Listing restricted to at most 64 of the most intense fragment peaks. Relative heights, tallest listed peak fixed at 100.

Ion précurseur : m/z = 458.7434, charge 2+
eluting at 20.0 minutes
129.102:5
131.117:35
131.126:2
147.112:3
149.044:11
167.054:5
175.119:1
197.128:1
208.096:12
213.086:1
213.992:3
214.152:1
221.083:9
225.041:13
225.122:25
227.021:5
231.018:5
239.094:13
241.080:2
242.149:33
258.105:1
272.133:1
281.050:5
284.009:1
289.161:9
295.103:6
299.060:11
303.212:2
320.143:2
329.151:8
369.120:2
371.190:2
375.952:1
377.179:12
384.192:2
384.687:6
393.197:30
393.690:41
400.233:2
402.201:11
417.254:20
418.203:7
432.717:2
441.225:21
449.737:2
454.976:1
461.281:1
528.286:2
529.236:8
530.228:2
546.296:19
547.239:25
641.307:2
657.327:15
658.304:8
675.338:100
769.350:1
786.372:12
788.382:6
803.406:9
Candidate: LQEENRK 99%
Calculated mass: 915.4774 Da; Mass error: -5.6 ppm; Intensity explained: 57%; Bonds covered: 6 of 6; Observed mass: 915.472 Da; Residues whose order the peaks leave open: none
Marked peaks: 129.102 -> y1-H2O, 147.112 -> y1, 214.152 -> a2, 225.122 -> b2-NH3, 242.149 -> b2, 258.105 -> internal-QE, 303.212 -> y2, 371.190 -> b3, 377.179 -> b6-NH3^2, 393.197 -> y6-H2O^2, 393.690 -> y6-NH3^2, 400.233 -> y3-NH3, 402.201 -> y6^2, 417.254 -> y3, 449.737 -> parent-H2O^2, 528.286 -> y4-H2O, 529.236 -> internal-EENR, 546.296 -> y4, 657.327 -> y5-H2O, 675.338 -> y5, 786.372 -> y6-NH3

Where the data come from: Organism: Homo sapiens. The digest was prepared with trypsin. The technique used to fragment the peptides was HCD.